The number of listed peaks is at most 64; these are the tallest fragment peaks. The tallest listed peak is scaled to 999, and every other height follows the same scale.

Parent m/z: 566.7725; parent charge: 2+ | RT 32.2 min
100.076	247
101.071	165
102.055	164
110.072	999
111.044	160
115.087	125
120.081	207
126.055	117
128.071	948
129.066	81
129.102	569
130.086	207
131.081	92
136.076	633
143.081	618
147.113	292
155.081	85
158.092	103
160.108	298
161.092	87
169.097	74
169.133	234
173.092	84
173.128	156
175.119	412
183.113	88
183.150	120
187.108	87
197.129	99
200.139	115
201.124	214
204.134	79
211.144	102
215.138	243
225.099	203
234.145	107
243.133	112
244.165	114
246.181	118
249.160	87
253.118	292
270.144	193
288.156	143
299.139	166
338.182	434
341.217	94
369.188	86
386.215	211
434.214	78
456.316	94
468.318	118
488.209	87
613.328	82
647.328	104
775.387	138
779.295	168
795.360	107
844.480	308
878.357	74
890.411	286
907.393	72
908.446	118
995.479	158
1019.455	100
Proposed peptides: {"IEDQNFPNR": "99%"}
PTMs: none
Chemical formula: C48H73N15O17
Theoretical neutral mass: 1131.5309 Da
Mass error: -0.4 ppm
Bonds covered: 6 of 8
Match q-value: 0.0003
Organism: Drosophila melanogaster
Order taken from the database: N5-F6, P7-N8
Marked peaks: {"imm Q": 101.071, "imm E": 102.055, "imm F": 120.081, "y1-NH3": 158.092, "y1": 175.119, "a2": 215.138, "b2": 243.133, "y3-NH3": 369.188, "y3": 386.215, "y5": 647.328, "y6": 775.387, "y7": 890.411, "y8": 1019.455}

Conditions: The sample under study is from Drosophila melanogaster. Protease for the digest: trypsin. Run on Q Exactive, fragmented with HCD.